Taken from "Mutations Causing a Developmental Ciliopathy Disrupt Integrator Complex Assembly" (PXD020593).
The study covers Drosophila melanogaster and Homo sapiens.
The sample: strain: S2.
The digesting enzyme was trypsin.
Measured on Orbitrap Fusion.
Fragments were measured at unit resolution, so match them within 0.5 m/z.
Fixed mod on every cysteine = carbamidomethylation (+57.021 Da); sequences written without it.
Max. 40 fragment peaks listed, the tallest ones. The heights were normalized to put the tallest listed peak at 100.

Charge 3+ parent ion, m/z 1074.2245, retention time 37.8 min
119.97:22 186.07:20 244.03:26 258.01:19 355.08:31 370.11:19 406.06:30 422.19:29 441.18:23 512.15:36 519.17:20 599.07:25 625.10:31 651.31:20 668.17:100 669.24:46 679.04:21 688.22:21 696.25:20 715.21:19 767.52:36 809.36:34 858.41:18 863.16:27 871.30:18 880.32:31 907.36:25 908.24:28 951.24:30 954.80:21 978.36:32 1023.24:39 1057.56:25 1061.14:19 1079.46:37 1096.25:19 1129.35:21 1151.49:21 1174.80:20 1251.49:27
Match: ANIAAAIALAAATEATASASASATATATDATLTASK, probability 0.90
Modifications: none; Molecular formula: C134H230N38O53; Explained intensity: 39%; Bonds covered: 16 of 35; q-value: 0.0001; Residues whose order the peaks leave open: A1-N2, I3-A4, A11-A17, S18-S20, A21-A23, T24-A25, T28-T31, T33-K36
Peak annotations:
b2 186.07
b4 370.11
y4 406.06
b5 441.18
b6 512.15
y5 519.17
b7 625.10
b8 696.25
b9 809.36
y19²⁺ 863.16
b20²⁺ 871.30
b10 880.32
y9 907.36
y10 978.36
y11 1079.46
y13 1251.49